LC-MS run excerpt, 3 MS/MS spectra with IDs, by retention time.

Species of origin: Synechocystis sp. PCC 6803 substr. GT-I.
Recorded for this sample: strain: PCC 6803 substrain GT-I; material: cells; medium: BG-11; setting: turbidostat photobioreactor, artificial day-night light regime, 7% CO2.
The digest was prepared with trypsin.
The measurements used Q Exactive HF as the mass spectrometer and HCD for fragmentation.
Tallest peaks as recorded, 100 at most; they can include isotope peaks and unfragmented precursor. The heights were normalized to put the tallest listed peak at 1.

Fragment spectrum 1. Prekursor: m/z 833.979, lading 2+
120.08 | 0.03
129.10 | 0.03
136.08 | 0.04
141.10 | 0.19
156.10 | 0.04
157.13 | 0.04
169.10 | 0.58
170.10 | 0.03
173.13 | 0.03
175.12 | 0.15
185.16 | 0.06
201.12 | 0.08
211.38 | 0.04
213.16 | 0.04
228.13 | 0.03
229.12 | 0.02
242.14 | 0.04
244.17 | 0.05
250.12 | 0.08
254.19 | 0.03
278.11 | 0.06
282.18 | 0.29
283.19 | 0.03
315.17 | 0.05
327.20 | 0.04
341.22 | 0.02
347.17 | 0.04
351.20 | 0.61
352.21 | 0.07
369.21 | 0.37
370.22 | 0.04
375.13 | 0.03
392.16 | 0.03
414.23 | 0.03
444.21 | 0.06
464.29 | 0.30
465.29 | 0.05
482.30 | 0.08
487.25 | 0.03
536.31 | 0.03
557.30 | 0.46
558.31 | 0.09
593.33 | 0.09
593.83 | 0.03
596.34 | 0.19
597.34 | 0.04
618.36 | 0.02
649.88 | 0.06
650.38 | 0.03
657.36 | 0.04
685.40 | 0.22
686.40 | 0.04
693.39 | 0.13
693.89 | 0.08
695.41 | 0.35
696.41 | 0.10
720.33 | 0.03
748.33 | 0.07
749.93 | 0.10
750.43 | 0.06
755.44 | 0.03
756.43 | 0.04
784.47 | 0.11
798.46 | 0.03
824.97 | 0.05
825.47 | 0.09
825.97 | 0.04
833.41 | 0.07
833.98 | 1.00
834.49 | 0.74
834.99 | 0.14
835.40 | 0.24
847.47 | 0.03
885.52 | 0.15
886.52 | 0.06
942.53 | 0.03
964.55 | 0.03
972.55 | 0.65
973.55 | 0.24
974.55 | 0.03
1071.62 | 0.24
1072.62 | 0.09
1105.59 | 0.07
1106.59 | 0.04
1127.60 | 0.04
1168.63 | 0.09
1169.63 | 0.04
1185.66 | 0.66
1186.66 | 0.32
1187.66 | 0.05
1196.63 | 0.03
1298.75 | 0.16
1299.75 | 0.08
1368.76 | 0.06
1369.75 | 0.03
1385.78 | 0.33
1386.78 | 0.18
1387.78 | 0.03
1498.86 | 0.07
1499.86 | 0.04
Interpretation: [+26.0157]-AAISINVSTVKPLGDR (confidence 90%)
Modified residues: an acetaldehyde adduct on the N-terminus
Calculated monoisotopic mass: 1665.9414 Da
Interpreted peaks:
141.10 a2
169.10 b2
170.10 b2 M+1
173.13 IS-28 internal
175.12 y1
201.12 IS internal
228.13 IN internal
254.19 a3
282.18 b3
283.19 b3 M+1
315.17 SIN internal
327.20 INV internal
341.22 a4
347.17 y3
351.20 b4-18
352.21 b4-18 M+1
369.21 b4
370.22 b4 M+1
414.23 SINV internal
464.29 b5-18
465.29 b5-18 M+1
482.30 b5
536.31 y10^2
557.30 y5
558.31 y5 M+1
593.33 y11^2
593.83 y11^2 M+1
596.34 b6
597.34 b6 M+1
649.88 y12^2
650.38 y12^2 M+1
685.40 y6
686.40 y6 M+1
693.39 y13^2
693.89 y13^2 M+1
695.41 b7
696.41 b7 M+1
749.93 y14^2
750.43 y14^2 M+1
784.47 y7
824.97 precursor-18^2
825.47 precursor-17^2
825.97 precursor-17^2 M+1
833.98 precursor^2
885.52 y8
886.52 y8 M+1
964.55 b10-18
972.55 y9
973.55 y9 M+1
974.55 y9 M+2
1071.62 y10
1072.62 y10 M+1
1168.63 y11-17
1169.63 y11-17 M+1
1185.66 y11
1186.66 y11 M+1
1187.66 y11 M+2
1298.75 y12
1299.75 y12 M+1
1368.76 y13-17
1369.75 y13-17 M+1
1385.78 y13
1386.78 y13 M+1
1387.78 y13 M+2
1498.86 y14
1499.86 y14 M+1

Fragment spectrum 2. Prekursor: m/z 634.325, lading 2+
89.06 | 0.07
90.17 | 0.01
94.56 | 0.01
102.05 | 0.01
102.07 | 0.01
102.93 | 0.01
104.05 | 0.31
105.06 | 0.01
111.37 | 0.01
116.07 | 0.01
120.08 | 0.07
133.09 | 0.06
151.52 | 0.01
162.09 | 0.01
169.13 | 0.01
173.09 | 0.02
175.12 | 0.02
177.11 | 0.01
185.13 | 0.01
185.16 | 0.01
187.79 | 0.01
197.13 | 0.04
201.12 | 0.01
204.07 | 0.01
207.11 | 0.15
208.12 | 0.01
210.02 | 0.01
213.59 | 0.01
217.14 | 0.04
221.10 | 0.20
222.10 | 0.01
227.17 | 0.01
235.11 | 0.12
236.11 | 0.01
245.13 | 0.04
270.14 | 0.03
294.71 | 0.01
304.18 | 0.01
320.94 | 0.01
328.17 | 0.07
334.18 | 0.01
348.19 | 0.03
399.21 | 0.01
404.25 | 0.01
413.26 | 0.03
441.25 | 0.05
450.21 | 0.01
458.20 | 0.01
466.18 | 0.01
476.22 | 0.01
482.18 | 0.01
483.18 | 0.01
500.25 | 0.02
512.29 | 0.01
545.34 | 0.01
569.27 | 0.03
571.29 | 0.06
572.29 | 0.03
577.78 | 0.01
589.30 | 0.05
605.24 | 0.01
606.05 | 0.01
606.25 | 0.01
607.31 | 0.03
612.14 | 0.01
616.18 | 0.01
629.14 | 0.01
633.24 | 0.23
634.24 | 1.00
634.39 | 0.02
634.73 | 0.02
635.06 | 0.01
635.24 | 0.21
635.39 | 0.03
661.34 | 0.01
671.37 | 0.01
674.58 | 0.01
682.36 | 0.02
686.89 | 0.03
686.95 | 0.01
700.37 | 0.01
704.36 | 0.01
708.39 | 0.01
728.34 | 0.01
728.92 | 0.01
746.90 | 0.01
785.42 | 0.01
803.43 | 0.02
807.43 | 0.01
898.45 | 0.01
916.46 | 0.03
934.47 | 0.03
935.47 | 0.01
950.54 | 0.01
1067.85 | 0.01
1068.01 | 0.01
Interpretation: SFLSTAPVMIMA (confidence 99%)
Modified residues: none
Calculated monoisotopic mass: 1266.6352 Da
Cleavage: one end was not made by the enzyme
Interpreted peaks:
104.05 immonium M
105.06 immonium M M+1
120.08 immonium F
169.13 PV-28 internal
173.09 TA internal
197.13 PV internal
201.12 LS internal
207.11 a2
208.12 a2 M+1
217.14 MI-28 internal
221.10 y2
222.10 y2 M+1
235.11 b2
236.11 b2 M+1
245.13 MI internal
270.14 TAP internal
328.17 PVM internal
334.18 y3
348.19 b3
399.21 APVM internal
441.25 PVMI internal
572.29 PVMIM internal
589.30 b6-18
607.31 b6
661.34 y6
704.36 b7
785.42 b8-18
803.43 b8
916.46 b9-18
934.47 b9
935.47 b9 M+1

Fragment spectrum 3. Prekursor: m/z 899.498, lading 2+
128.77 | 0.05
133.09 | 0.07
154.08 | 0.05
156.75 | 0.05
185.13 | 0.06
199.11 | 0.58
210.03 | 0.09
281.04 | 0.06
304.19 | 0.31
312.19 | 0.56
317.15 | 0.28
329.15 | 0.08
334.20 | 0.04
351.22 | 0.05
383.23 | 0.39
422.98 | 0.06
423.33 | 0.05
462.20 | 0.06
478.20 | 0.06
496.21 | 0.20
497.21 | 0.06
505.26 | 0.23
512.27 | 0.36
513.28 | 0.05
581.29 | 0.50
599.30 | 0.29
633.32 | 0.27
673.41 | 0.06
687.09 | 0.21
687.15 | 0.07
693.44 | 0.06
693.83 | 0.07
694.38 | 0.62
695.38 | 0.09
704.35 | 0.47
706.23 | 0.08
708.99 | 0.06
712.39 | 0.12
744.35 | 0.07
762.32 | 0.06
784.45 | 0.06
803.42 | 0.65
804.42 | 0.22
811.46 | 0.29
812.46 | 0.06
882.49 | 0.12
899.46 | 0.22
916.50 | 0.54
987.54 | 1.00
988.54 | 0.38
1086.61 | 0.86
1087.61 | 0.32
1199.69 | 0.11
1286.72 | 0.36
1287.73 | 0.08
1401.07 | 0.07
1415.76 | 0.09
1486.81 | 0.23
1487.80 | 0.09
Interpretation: [+26.0157]-TAIAESLVAIVAQGLC[+57.0215]R (confidence 90%)
Modified residues: an acetaldehyde adduct on the N-terminus and carbamidomethylation on C16
Calculated monoisotopic mass: 1796.9819 Da
Interpreted peaks:
185.13 AI internal
199.11 b2
312.19 b3
383.23 b4
505.26 y4
512.27 b5
513.28 b5 M+1
581.29 b6-18
599.30 b6
633.32 y5
694.38 b7-18
695.38 b7-18 M+1
704.35 y6
712.39 b7
803.42 y7
804.42 y7 M+1
811.46 b8
812.46 b8 M+1
882.49 b9
916.50 y8
987.54 y9
988.54 y9 M+1
1086.61 y10
1087.61 y10 M+1
1199.69 y11
1286.72 y12
1287.73 y12 M+1
1415.76 y13
1486.81 y14
1487.80 y14 M+1